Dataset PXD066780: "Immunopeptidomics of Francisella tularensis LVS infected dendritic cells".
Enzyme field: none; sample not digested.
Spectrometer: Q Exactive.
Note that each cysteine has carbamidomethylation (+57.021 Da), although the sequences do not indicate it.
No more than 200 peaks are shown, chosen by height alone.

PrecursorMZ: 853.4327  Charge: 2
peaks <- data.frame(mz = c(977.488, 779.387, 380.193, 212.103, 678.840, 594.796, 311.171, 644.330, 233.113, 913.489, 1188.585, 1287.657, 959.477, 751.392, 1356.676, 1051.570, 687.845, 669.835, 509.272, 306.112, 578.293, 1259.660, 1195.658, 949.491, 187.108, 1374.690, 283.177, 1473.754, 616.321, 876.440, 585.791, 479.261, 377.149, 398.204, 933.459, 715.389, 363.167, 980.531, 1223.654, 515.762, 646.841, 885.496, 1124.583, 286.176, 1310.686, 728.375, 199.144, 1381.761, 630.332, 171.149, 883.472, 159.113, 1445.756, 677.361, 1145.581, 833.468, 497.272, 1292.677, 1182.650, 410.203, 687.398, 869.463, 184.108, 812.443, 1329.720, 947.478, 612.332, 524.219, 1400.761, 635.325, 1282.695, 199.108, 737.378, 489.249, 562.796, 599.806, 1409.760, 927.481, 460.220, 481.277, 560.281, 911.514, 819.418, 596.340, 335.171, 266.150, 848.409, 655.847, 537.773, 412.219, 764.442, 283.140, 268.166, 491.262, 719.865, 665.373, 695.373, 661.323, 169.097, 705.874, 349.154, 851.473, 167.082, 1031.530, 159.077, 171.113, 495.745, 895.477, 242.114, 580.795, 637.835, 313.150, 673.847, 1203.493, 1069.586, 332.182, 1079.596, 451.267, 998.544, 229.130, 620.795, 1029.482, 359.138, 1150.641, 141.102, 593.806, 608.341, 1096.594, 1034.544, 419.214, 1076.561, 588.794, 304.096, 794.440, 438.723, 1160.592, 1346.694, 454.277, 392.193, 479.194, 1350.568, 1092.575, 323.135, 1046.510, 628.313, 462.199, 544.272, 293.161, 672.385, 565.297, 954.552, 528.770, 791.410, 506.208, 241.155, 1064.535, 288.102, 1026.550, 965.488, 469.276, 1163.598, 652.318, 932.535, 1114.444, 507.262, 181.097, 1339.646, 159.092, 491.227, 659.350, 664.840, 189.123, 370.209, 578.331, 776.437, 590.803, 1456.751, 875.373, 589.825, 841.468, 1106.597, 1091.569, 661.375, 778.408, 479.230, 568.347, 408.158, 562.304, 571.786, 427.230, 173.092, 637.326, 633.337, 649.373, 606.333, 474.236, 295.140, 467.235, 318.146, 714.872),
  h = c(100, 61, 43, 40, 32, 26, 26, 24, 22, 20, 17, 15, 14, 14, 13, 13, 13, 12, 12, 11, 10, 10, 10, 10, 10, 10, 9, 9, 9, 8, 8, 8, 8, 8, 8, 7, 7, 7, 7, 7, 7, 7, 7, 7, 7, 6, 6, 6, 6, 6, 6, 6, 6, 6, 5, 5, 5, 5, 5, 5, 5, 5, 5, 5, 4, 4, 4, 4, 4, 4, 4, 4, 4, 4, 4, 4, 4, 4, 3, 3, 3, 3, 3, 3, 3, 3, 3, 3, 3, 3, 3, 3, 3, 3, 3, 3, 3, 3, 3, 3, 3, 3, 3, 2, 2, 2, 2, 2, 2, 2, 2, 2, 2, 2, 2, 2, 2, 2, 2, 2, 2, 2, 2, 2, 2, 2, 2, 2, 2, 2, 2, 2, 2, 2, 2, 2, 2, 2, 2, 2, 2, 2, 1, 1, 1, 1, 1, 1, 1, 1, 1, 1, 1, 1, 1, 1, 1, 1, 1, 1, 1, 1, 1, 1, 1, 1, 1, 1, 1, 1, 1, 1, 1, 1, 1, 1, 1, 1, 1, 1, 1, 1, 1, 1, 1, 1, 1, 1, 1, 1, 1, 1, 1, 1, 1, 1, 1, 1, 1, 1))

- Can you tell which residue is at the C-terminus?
  Aspartate, written D.

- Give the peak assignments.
  233.113	y2 +VD
332.182	y3 +V
419.214	y4 +S
927.481	y9
1026.550	y10 +V
1182.650	y11 +R
1329.720	y12 +F
1400.761	y13 +A
159.077	b2 +TG
306.112	b3 +M(ox)
377.149	b4 +A
524.219	b5 +F
779.387	b7 +RV
876.440	b8 +P
438.723	b8^2
977.488	b9 +T
489.249	b9^2
537.773	b10^2 +P
1188.585	b11 +N
594.796	b11^2
1287.657	b12 +V
644.330	b12^2
1374.690	b13 +S
687.845	b13^2
1473.754	b14 +V
737.378	b14^2
242.114	b3-CH4SO
288.102	b3-H2O
313.150	b4-CH4SO
359.138	b4-H2O
460.220	b5-CH4SO
506.208	b5-H2O
616.321	b6-CH4SO
715.389	b7-CH4SO
812.443	b8-CH4SO
913.489	b9-CH4SO
959.477	b9-H2O
528.770	b10-H2O^2
1124.583	b11-CH4SO
585.791	b11-H2O^2
1223.654	b12-CH4SO
635.325	b12-H2O^2
1310.686	b13-CH4SO
1356.676	b13-H2O
678.840	b13-H2O^2
1409.760	b14-CH4SO
728.375	b14-H2O^2
778.408	b15-NH3^2
349.154	a4
751.392	a7
949.491	a9
1160.592	a11
1259.660	a12
1346.694	a13
1445.756	a14
159.113	int(VS-CO)
169.097	int(VS-H2O)
171.113	int(PT-CO)
171.149	int(VV-CO)
181.097	int(PT-H2O)
184.108	int(PN-CO)
187.108	int(VS)
199.108	int(PT)
199.144	int(VV)
212.103	int(PN)
268.166	int(VSV-H2O)
286.176	int(VSV)
311.171	int(PNV)
398.204	int(PNVS)
410.203	int(PTPN)
412.219	int(TPNV)
454.277	int(RVPT)
497.272	int(PNVSV)
509.272	int(PTPNV)
596.340	int(PNVSVV)

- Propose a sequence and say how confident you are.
  TGM(ox)AFRVPTPNVSVVD
How sure: 99%
Next best: none found